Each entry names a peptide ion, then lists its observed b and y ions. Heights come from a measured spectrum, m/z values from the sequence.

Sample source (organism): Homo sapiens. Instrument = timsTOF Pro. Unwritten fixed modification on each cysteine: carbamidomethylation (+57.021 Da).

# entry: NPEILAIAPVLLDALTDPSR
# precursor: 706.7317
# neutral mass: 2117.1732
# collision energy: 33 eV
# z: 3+
m/z (Th)|I(rel)|Ion
341.146|565|b(3)
344.685|689|y(6)++
359.204|460|y(3)
454.230|751|b(4)
474.231|671|y(4)
550.801|335|y(10)++
567.314|1000|b(5)
575.278|708|y(5)
638.351|391|b(6)
648.862|876|y(12)++
684.380|783|y(13)++
688.362|56|y(6)
751.435|255|b(7)
759.400|217|y(7)
822.472|553|b(8)
874.427|627|y(8)
919.525|211|b(9)
987.511|335|y(9)
1018.593|509|b(10)
1100.595|460|y(10)
1131.677|248|b(11)
1199.663|422|y(11)

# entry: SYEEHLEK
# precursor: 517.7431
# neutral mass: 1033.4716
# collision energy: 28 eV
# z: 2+
m/z (Th)|I(rel)|Ion
251.103|509|b(2)
276.155|705|y(2)
389.239|780|y(3)
509.188|208|b(4)
526.298|660|y(4)
646.247|365|b(5)
655.341|1000|y(5)
759.331|377|b(6)
784.384|1000|y(6)
888.373|453|b(7)
947.447|358|y(7)

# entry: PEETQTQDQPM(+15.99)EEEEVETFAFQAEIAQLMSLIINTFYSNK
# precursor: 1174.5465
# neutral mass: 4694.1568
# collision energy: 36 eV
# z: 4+
m/z (Th)|I(rel)|Ion
261.156|781|y(2)
348.188|669|y(3)
356.145|719|b(3)
457.193|425|b(4)
511.251|450|y(4)
550.293|919|y(9)++
585.251|325|b(5)
650.351|300|y(11)++
658.320|256|y(5)
686.299|344|b(6)
759.367|431|y(6)
814.358|544|b(7)
871.961|394|y(15)++
873.410|556|y(7)
929.385|406|b(8)
986.494|394|y(8)
1057.443|1000|b(9)
1092.572|556|y(19)++
1099.578|300|y(9)
1166.106|881|y(20)++
1201.625|406|y(21)++
1212.662|406|y(10)
1299.694|669|y(11)
1430.735|488|y(12)
1543.819|281|y(13)

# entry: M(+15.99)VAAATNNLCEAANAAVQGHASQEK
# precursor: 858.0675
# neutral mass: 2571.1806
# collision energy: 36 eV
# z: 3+
m/z (Th)|I(rel)|Ion
247.111|579|b(2)
318.148|184|b(3)
389.185|568|b(4)
442.715|916|y(8)++
460.222|900|b(5)
491.246|500|y(4)
492.249|332|y(9)++
561.270|342|b(6)
562.283|374|y(5)
563.286|211|y(11)++
620.307|495|y(12)++
655.826|432|y(13)++
675.313|437|b(7)
691.345|268|y(14)++
699.342|363|y(6)
755.866|237|y(15)++
756.363|495|y(7)
789.356|342|b(8)
835.881|468|y(16)++
884.422|753|y(8)
892.423|579|y(17)++
902.440|153|b(9)
949.445|521|y(18)++
983.490|358|y(9)
1005.960|389|b(20)++
1006.466|606|y(19)++
1054.528|284|y(10)
1056.990|542|y(20)++
1062.471|111|b(10)
1084.994|521|b(22)++
1092.509|289|y(21)++
1125.565|195|y(11)
1128.027|1000|y(22)++
1163.546|553|y(23)++
1239.608|258|y(12)
1518.667|147|b(15)

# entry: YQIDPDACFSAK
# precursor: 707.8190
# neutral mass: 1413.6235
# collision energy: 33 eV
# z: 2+
m/z (Th)|I(rel)|Ion
292.129|1000|b(2)
305.182|105|y(3)
405.213|267|b(3)
452.250|106|y(4)
520.240|604|b(4)
612.281|177|y(5)
617.293|75|b(5)
683.318|101|y(6)
732.320|85|b(6)
798.345|83|y(7)
803.357|27|b(7)
895.398|162|y(8)
963.388|67|b(8)
1010.425|206|y(9)
1110.456|37|b(9)
1123.509|265|y(10)
1197.488|25|b(10)
1251.567|36|y(11)
1268.525|59|b(11)

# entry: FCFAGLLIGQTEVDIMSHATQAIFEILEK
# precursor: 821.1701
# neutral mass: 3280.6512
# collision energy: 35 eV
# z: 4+
m/z (Th)|I(rel)|Ion
455.175|609|b(3)
696.317|763|b(6)
778.435|250|y(6)
809.401|615|b(7)
865.961|417|y(15)++
1088.054|814|y(19)++
1180.594|1000|y(21)++

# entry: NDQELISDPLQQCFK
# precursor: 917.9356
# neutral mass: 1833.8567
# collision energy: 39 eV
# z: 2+
m/z (Th)|I(rel)|Ion
358.136|345|b(3)
454.212|508|y(3)
487.178|650|b(4)
582.270|315|y(4)
600.262|843|b(5)
713.346|396|b(6)
800.378|279|b(7)
823.413|274|y(6)
915.405|335|b(8)
920.466|1000|y(7)
1035.493|457|y(8)
1122.525|183|y(9)
1125.542|381|b(10)
1253.601|157|b(11)

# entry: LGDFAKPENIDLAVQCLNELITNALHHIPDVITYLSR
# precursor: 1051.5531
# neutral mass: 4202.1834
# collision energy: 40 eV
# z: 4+
m/z (Th)|I(rel)|Ion
433.208|184|b(4)
504.245|745|b(5)
600.798|716|b(11)++
632.340|652|b(6)
639.346|192|y(5)
657.340|873|b(12)++
692.859|603|b(13)++
742.393|716|b(14)++
752.430|553|y(6)
806.422|1000|b(15)++
817.954|674|y(14)++
851.499|780|y(7)
858.436|553|b(8)
874.976|312|y(15)++
886.438|277|b(16)++
982.042|603|y(17)++
1038.584|525|y(18)++
1063.578|426|y(9)
1064.523|376|b(19)++
1085.563|730|b(10)
1103.105|688|y(19)++
1121.065|865|b(20)++
1160.126|518|y(20)++
1200.589|369|b(11)
1216.668|156|y(21)++
1296.684|454|y(22)++
1313.674|426|b(12)
1360.713|404|y(23)++

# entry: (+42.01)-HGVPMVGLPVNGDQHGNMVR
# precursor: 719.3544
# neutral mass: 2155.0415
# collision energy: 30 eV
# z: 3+
m/z (Th)|I(rel)|Ion
658.327|590|b(13)++
662.315|629|y(12)++
713.351|756|y(6)
718.857|342|y(13)++
720.350|600|b(7)
722.356|1000|b(14)++
910.948|761|y(17)++
956.437|678|y(8)
991.472|239|b(19)++

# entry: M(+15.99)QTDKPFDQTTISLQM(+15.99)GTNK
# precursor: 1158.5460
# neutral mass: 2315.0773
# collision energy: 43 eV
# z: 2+
m/z (Th)|I(rel)|Ion
566.260|432|y(5)
620.271|1000|b(5)
807.403|257|y(7)
979.419|473|b(8)
1108.567|250|y(10)
1337.673|311|y(12)
1422.657|68|b(12)

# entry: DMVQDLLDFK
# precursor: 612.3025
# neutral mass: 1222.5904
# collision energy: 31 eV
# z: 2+
m/z (Th)|I(rel)|Ion
247.075|202|b(2)
294.181|1000|y(2)
346.143|710|b(3)
409.208|549|y(3)
522.292|446|y(4)
589.229|389|b(5)
635.376|668|y(5)
702.313|306|b(6)
750.403|575|y(6)
878.462|720|y(7)
977.530|824|y(8)

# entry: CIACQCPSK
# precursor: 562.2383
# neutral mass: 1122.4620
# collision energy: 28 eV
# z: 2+
m/z (Th)|I(rel)|Ion
274.122|500|b(2)
331.198|991|y(3)
345.159|741|b(3)
491.228|616|y(4)
619.287|438|y(5)
779.317|527|y(6)
850.355|804|y(7)
977.364|1000|b(8)

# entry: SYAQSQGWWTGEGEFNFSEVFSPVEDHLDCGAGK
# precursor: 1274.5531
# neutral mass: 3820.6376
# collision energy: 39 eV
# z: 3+
m/z (Th)|I(rel)|Ion
251.103|818|b(2)
322.140|1000|b(3)
649.296|985|y(12)++
665.289|636|b(6)
1128.007|849|y(20)++
1457.635|295|y(26)++